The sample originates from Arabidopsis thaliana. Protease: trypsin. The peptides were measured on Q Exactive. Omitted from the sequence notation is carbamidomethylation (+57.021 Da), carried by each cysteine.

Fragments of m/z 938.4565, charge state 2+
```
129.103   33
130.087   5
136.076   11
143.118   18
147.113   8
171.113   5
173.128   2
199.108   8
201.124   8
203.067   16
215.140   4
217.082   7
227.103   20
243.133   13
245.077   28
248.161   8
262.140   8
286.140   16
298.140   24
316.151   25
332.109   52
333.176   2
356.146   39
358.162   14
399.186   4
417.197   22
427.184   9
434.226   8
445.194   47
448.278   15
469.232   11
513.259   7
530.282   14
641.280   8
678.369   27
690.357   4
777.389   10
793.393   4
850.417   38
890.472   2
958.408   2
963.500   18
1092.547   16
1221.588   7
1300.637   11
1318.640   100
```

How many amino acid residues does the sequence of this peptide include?
The peptide is 17 residues long.

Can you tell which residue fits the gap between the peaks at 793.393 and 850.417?
The gap amounts to 57.024; the matching residue is glycine (G) at residue mass 57.021.

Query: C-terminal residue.
K, that is, lysine.

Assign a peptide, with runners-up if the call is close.
LSDELPEEIGDTESLTK (confident, 99%)

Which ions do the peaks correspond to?
129.103 (y1-18), 130.087 (y1-17), 143.118 (IG-28 internal), 147.113 (y1), 171.113 (IG internal), 173.128 (a2), 199.108 (PE-28 internal), 201.124 (b2), 203.067 (SD internal), 215.140 (LT internal), 217.082 (DT internal), 227.103 (PE internal), 243.133 (EL internal), 245.077 (DE internal), 248.161 (y2), 286.140 (IGD internal), 298.140 (b3-18), 316.151 (b3), 332.109 (SDE internal), 356.146 (PEE internal), 358.162 (DEL internal), 417.197 (y8-17^2), 427.184 (b4-18), 445.194 (b4), 448.278 (y4), 469.232 (ELPE internal), 641.280 (PEEIGD internal), 678.369 (y6), 793.393 (y7), 850.417 (y8), 963.500 (y9), 1092.547 (y10), 1221.588 (y11), 1300.637 (y12-18), 1318.640 (y12)

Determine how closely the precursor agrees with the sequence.
Theoretical m/z = 938.4571, thus error = -0.7 ppm.

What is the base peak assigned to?
It is y12 at m/z 1318.640: the last 12 residues (PEEIGDTESLTK), charge 1+.